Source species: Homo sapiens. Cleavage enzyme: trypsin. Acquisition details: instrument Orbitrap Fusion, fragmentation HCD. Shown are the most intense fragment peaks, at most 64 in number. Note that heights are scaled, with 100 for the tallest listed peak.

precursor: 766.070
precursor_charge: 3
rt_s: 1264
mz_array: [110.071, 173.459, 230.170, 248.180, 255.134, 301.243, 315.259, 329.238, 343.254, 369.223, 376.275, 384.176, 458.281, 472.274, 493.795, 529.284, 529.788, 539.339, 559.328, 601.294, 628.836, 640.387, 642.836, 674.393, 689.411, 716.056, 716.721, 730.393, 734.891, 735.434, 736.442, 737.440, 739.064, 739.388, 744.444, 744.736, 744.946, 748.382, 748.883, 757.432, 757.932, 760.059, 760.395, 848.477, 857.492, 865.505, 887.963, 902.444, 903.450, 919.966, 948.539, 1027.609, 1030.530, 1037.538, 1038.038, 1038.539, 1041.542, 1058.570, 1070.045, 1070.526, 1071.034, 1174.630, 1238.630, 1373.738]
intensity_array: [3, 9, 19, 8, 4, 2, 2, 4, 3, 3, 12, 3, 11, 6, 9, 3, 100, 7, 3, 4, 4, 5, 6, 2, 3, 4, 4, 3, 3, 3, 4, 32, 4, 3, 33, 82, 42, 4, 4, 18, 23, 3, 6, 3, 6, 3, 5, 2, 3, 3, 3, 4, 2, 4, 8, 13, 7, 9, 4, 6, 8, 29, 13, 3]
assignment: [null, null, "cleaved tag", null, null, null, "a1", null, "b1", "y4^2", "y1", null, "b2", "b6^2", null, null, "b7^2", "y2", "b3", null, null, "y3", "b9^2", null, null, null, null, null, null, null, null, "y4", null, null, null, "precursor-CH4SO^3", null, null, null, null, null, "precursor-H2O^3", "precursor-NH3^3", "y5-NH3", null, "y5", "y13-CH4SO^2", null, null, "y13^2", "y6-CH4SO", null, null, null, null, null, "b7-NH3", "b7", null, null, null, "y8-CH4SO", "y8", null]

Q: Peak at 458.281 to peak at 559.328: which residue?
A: The gap equals 101.047 and corresponds to threonine (T), which has a residue mass of 101.048.

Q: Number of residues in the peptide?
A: 15 residues in total.

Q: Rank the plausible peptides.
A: [TMT6plex]-LDTLRDDPEM[Oxidation]QPTYK[TMT6plex] - secure

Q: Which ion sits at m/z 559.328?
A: m/z 559.328 is b3: the first 3 residues (LDT), charge 1+.

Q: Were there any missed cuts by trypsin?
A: No cut occurred after R5, so the count is 1.

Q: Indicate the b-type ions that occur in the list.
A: b1, b2, b3, b6, b7 and b9.